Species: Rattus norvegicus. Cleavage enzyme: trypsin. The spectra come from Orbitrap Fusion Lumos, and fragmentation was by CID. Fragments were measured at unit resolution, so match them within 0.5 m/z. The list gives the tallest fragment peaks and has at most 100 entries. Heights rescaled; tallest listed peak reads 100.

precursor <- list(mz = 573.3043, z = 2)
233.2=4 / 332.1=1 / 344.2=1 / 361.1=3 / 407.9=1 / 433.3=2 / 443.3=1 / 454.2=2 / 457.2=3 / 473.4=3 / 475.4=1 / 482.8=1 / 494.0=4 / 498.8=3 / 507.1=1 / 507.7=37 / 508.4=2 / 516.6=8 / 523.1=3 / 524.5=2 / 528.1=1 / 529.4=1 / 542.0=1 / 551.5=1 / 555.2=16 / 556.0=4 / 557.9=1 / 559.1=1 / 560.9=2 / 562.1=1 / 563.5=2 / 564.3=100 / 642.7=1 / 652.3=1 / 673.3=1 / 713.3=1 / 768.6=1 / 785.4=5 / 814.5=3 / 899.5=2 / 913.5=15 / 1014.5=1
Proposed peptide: [+229.1629]-TYAGYQTL (99%)
PTMs: a TMT 6/10/11-plex tag on the N-terminus; Elemental formula: C50[13C]4H81N10[15N]O16; Precursor mass error: -2.3 ppm; Explained intensity: 51%; Bonds covered: 3 of 7; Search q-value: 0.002; From protein: Lysosome-associated membrane glycoprotein 2 (Lamp2, A0A8I6AMZ0); Protein's organism: Rattus norvegicus; Precursor neutral mass: 1144.594 Da; Stretches of unproven order: T1-Y5
Annotated peaks:
233.2: y2
361.1: y3
564.3: parent-H2O^2+
785.4: b5
913.5: b6
1014.5: b7